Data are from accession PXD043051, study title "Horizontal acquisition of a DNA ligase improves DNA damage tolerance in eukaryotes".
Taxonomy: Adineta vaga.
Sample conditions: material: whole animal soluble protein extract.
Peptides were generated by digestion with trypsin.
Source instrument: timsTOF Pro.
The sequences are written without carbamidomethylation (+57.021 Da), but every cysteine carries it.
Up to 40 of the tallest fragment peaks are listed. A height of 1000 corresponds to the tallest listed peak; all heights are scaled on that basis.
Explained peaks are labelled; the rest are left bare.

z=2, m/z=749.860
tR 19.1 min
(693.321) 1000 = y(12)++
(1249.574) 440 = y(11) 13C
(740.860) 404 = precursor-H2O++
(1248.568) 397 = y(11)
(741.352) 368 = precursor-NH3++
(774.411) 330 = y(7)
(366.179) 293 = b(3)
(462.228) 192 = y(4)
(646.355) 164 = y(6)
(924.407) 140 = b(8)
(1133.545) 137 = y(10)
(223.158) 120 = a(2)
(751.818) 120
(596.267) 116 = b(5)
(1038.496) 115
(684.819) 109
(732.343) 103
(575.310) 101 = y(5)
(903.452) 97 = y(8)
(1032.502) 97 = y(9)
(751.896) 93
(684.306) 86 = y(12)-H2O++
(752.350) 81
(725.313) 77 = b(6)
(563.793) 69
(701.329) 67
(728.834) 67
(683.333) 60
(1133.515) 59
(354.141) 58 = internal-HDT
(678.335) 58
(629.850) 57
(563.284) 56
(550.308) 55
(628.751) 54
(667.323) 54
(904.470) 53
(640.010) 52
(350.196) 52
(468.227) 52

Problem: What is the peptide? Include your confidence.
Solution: LHDTEEQAIEASR, probability 0.99

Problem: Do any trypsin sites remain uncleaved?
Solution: No site was missed.

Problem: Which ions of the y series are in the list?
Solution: y4, y5, y6, y7, y8, y9, y10, y11 and y12.

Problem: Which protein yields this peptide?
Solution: Uncharacterized protein (EDS130_LOCUS7256, A0A813W4G2, Adineta ricciae), residues 574 to 586; number of other genes with the same peptide: 1.